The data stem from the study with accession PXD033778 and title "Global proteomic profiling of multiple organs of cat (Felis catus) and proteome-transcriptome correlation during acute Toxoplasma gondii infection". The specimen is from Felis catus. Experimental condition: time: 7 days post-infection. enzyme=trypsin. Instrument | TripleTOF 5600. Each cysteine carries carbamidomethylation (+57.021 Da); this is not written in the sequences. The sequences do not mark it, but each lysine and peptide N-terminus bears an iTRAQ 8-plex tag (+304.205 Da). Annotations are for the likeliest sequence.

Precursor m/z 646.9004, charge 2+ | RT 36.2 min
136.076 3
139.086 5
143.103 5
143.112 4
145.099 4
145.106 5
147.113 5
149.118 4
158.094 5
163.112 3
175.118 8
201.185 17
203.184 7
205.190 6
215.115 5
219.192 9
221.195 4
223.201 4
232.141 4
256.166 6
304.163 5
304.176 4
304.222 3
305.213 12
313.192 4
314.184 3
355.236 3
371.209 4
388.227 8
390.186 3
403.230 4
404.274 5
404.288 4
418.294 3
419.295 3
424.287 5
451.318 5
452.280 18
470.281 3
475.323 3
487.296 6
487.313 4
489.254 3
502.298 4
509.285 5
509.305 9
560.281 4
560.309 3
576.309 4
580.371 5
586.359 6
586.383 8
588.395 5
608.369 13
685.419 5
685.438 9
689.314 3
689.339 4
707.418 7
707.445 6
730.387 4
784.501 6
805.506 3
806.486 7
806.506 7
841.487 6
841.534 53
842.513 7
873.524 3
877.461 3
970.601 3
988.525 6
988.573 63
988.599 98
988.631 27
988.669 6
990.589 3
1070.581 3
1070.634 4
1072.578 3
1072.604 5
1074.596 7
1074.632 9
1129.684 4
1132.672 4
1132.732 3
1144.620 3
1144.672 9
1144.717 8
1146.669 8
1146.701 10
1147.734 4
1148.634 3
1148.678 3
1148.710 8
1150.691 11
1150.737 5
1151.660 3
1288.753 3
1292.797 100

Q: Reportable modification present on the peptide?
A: No reportable modification.

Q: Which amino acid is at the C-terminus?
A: Arginine, symbol R.

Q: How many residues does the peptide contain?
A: The peptide is 10 residues long.

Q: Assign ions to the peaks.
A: y1 +R = 175.118; y2 +G = 232.141; y4 +GV = 388.227; y5 +V = 487.296; y6 +V = 586.359; y7 +V = 685.438; y8 +V = 784.501; y9 +G = 841.534; b1 +F = 452.280; b2 +G = 509.305; b3 +V = 608.369; b4 +V = 707.445; b5 +V = 806.506; y1-NH3 = 158.094; y2-NH3 = 215.115; y3-NH3 = 314.184; y4-NH3 = 371.209; y5-NH3 = 470.281; a1 = 424.287; a3 = 580.371; precursor = 1292.797; internal GVV = 256.166; internal GVVV = 355.236; intact tag = 305.213

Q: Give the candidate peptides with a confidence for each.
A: FGVVVVGVGR, 99%

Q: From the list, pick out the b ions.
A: b1, b2, b3, b4 and b5.

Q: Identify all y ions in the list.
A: y1, y2, y4, y5, y6, y7, y8 and y9.

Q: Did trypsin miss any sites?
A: No, none.